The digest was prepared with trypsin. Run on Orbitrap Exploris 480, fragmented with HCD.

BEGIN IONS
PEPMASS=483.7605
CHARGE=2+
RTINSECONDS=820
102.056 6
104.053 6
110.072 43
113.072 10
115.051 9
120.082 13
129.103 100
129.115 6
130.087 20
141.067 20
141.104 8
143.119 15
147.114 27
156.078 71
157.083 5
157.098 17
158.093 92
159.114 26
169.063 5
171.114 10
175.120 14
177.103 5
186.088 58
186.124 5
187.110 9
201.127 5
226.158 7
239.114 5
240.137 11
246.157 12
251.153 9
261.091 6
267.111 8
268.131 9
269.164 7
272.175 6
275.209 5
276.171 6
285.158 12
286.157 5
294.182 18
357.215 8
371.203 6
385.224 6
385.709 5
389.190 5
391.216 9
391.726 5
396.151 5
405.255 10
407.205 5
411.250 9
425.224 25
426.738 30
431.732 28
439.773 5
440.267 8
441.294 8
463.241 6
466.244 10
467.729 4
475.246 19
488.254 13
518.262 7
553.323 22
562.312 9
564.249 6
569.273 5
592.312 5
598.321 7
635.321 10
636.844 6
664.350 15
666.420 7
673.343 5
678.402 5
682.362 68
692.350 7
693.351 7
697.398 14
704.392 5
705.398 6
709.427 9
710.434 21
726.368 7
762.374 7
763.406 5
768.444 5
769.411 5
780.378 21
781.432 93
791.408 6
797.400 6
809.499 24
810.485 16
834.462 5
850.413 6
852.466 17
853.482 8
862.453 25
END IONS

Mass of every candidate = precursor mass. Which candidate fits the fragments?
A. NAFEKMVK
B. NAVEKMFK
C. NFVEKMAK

The peptide is NAVEKMFK (B). b and y ions matched in the spectrum: 6 for A, 12 for B and 4 for C.

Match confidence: 99%
Labelled peaks: 147.114 y1 | 294.182 y2 | 425.224 y3 | 553.323 y4 | 682.362 y5 | 781.432 y6 | 391.216 y6(2+) | 852.466 y7 | 426.738 y7(2+) | 186.088 b2 | 285.158 b3 | 673.343 b6 | 129.103 y1-18 | 130.087 y1-17 | 276.171 y2-18 | 664.350 y5-18 | 834.462 y7-18 | 169.063 b2-17 | 268.131 b3-17 | 158.093 a2 | 475.246 p-17(2+) | 357.215 internal VEK | 389.190 internal EKM | 488.254 internal VEKM | 102.056 immonium E | 104.053 immonium M | 120.082 immonium F